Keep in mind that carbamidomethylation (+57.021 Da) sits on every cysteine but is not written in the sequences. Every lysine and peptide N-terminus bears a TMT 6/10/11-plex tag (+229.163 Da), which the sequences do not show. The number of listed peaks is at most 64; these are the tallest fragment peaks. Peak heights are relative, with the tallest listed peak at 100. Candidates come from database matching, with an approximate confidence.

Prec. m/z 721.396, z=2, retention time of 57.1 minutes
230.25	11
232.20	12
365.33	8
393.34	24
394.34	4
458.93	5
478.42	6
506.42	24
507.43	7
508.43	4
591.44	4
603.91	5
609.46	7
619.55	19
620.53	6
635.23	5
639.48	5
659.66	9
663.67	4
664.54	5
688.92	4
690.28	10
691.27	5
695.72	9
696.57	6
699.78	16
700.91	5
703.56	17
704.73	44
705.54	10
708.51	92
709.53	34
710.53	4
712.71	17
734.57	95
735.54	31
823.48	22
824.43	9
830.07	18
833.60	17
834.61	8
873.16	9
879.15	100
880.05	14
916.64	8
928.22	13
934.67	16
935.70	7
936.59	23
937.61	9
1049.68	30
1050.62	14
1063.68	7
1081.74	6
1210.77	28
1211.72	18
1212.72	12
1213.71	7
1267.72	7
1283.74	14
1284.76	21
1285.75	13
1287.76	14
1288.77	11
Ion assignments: 232.20 -> y2, 365.33 -> a1, 393.34 -> b1, 394.34 -> b1 iso1, 478.42 -> a2, 506.42 -> b2, 507.43 -> b2 iso1, 609.46 -> y5, 619.55 -> b3, 620.53 -> b3 iso1, 708.51 -> y6, 709.53 -> y6 iso1, 712.71 -> prec-H2O^2, 734.57 -> b4, 735.54 -> b4 iso1, 823.48 -> y7, 824.43 -> y7 iso1, 833.60 -> b5, 834.61 -> b5 iso1, 916.64 -> b6-H2O, 934.67 -> b6, 935.70 -> b6 iso1, 936.59 -> y8, 937.61 -> y8 iso1, 1049.68 -> y9, 1050.62 -> y9 iso1, 1063.68 -> b7-H2O, 1081.74 -> b7, 1210.77 -> b8, 1211.72 -> b8 iso1, 1267.72 -> b9
Interpretation: YLIN(deam)VTFEGR (secure, 99%)
PTMs: deamidation on N4
Theoretical neutral mass: 1440.7816 Da
Explained intensity: 59%
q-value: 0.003
Observed mass: 1440.777 Da

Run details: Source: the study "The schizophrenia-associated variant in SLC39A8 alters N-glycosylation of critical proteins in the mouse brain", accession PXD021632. Conditions of this sample: organism: Mus musculus; material: cerebral cortex; time: adult; extract: N-glycopeptides (HILIC and multi-lectin enrichment, PNGase F deglycosylated); fraction: 8. Protein cleavage by trypsin. Acquisition details: instrument Orbitrap Fusion Lumos, fragmentation CID. MS2 resolution: low (0.5 m/z tolerance).